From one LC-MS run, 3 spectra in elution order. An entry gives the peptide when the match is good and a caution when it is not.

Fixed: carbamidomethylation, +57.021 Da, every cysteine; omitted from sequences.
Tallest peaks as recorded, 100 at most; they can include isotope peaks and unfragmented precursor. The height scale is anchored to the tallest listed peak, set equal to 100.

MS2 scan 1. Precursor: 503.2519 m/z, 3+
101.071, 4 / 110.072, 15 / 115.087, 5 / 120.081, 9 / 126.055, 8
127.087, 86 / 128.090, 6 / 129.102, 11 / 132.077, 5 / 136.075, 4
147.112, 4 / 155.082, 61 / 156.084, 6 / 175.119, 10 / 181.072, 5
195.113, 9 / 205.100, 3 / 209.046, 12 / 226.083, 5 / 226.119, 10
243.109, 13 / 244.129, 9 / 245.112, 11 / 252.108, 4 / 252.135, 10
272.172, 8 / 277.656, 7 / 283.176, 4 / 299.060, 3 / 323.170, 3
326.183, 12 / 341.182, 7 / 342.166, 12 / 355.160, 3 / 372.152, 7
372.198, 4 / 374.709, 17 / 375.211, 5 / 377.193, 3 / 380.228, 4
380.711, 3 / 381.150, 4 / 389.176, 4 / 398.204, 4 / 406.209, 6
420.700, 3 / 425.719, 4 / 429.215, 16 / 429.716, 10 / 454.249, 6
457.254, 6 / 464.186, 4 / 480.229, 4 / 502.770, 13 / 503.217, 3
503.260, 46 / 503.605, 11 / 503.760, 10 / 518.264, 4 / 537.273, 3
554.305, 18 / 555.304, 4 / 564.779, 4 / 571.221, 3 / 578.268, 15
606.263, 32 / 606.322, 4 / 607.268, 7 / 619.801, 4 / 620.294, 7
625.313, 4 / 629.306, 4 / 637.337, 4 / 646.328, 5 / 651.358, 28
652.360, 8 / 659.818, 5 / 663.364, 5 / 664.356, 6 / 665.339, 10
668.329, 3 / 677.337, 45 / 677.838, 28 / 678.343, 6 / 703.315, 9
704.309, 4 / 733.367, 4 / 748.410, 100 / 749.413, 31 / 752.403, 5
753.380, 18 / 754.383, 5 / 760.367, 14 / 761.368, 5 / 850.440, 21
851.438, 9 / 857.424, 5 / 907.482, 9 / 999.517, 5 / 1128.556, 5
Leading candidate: GPPQQ[Deamidated]GGHPPPPQGR (prob. 0.98)
Ion assignments: y7 = 748.410, a2 = 127.087, b2 = 155.082, y13++ = 677.337, int(PQQ[Deamidated]GGH) = 606.263, y7 M+1 = 749.413, y6 = 651.358, y13++ M+1 = 677.838, y5 = 554.305, y7++ = 374.709, H immonium = 110.072, y6++ = 326.183, y1 = 175.119, b3 = 252.135, int(PQ) = 226.119, int(PP) = 195.113, y6 M+1 = 652.360, y12-NH3++ = 620.294, int(QQ[Deamidated]GG) = 372.152, int(PQQ[Deamidated]GGH) M+1 = 607.268, y5++ = 277.656, a2 M+1 = 128.090, b2 M+1 = 156.084, y4 = 457.254, y13++ M+2 = 678.343, y7++ M+1 = 375.211, y10 = 999.517, y11 = 1128.556, y11++ = 564.779, int(GGH) = 252.108, y5 M+1 = 555.304, int(Q[Deamidated]GGH) = 381.150, Q immonium = 101.071, int(PQQ[Deamidated]) = 355.160, y5-NH3 = 537.273, int(PPQ) = 323.170

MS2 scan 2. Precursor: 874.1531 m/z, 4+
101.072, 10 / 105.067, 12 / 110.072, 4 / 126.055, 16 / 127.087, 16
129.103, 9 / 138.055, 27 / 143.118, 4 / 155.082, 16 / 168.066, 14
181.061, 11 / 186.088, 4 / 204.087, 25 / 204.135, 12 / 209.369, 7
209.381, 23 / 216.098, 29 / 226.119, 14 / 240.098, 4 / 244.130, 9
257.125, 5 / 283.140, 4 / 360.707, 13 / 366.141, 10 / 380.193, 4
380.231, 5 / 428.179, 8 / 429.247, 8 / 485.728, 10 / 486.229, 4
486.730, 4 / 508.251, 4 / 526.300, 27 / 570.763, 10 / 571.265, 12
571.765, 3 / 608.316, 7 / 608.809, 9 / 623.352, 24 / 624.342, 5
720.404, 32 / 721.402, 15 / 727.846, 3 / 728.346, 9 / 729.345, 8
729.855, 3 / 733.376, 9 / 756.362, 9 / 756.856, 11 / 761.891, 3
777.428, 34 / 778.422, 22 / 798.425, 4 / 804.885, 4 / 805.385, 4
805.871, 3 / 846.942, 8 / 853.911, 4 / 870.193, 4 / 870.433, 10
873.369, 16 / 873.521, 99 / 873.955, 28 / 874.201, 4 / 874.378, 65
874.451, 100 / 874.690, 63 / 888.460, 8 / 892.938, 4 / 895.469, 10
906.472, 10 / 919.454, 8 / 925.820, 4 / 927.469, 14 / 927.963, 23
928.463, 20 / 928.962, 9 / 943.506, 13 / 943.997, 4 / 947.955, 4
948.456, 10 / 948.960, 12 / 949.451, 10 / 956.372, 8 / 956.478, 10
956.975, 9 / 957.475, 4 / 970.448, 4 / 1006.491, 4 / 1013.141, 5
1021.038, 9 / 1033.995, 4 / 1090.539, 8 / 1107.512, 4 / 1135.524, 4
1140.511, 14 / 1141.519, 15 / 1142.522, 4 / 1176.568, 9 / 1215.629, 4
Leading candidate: SQPSAGDGNQDDGPQQGPPQQGGQQQQGPPPPQGK selected as M+1 (prob. 0.80) or SQPSAGDGNQDDGPQQGPPQQGGQQQQ[Deamidated]GPPPPQGK (prob. 0.05) or anything else (prob. 0.15)
A deamidated peptide is hard to tell from a heavier isotope of the unmodified one.
Ion assignments under the best match: y8 = 777.428, y7 = 720.404, b2 = 216.098, y5 = 526.300, y6 = 623.352, y18++ M+1 = 927.963, y18++ M+2 = 928.463, y7 M+1 = 721.402, y18++ = 927.469, y7++ = 360.707, y2 = 204.135, Q immonium = 101.072, y17-NH3++ = 870.433, y1-H2O = 129.103, y18++ M+3 = 928.962, y4 = 429.247, int(PSAGD) = 428.179, y9-NH3 = 888.460, int(QGPP) = 380.193, int(GPQ) = 283.140, int(PQQGP) = 508.251

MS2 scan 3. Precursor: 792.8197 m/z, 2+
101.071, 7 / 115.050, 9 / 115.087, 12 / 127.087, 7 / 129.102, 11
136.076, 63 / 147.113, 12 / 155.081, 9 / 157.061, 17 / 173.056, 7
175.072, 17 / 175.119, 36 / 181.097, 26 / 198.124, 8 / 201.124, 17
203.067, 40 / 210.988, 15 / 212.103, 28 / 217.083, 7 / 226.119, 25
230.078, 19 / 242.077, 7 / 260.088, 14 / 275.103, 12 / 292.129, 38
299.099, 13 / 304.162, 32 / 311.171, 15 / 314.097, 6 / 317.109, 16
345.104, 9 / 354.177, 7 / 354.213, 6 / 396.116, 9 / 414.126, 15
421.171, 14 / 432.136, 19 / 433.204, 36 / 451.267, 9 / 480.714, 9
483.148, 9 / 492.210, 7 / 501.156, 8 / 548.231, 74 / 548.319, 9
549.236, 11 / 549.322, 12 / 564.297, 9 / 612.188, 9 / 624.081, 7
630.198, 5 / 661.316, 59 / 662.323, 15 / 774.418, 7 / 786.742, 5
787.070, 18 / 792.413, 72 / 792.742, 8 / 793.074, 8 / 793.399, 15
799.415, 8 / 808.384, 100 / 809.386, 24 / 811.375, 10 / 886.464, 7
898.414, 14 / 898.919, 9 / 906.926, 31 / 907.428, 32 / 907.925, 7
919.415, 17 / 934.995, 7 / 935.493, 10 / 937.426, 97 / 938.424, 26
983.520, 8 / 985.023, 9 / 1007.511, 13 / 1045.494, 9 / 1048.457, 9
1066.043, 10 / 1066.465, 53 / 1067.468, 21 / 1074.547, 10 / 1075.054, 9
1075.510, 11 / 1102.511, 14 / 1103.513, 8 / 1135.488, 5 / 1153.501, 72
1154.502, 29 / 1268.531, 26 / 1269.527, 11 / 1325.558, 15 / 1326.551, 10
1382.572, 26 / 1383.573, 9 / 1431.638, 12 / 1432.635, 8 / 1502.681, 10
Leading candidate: SDGGDSEQ[Deamidated]FIDEER (prob. 0.99)
Ion assignments: y6 = 808.384, y7 = 937.426, y4 = 548.231, y9 = 1153.501, y5 = 661.316, y8 = 1066.465, b2 = 203.067, y3 = 433.204, y1 = 175.119, y2 = 304.162, y9 M+1 = 1154.502, y12 = 1382.572, y10 = 1268.531, y7 M+1 = 938.424, y6 M+1 = 809.386, y8 M+1 = 1067.468, b5 = 432.136, int(DGG) = 230.078, a2 = 175.072, y7-H2O = 919.415, b4 = 317.109, y11 = 1325.558, y5 M+1 = 662.323, b5-H2O = 414.126, b3 = 260.088, b4-H2O = 299.099, y4 M+1 = 549.236, y10 M+1 = 1269.527, y11 M+1 = 1326.551, y8-H2O = 1048.457, int(DGGD) = 345.104, y12 M+1 = 1383.573, int(GG) = 115.050, b6-H2O = 501.156, b3-H2O = 242.077, int(SE) = 217.083, int(DG) = 173.056, y9-H2O = 1135.488, b7-H2O = 630.198

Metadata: Species: Homo sapiens. Sample details: material: stimulated saliva; extract: LysC and trypsin digest; method: nano-LC C18 reversed phase, Q Exactive HF, top12 DDA HCD. Note that fragmentation was by HCD.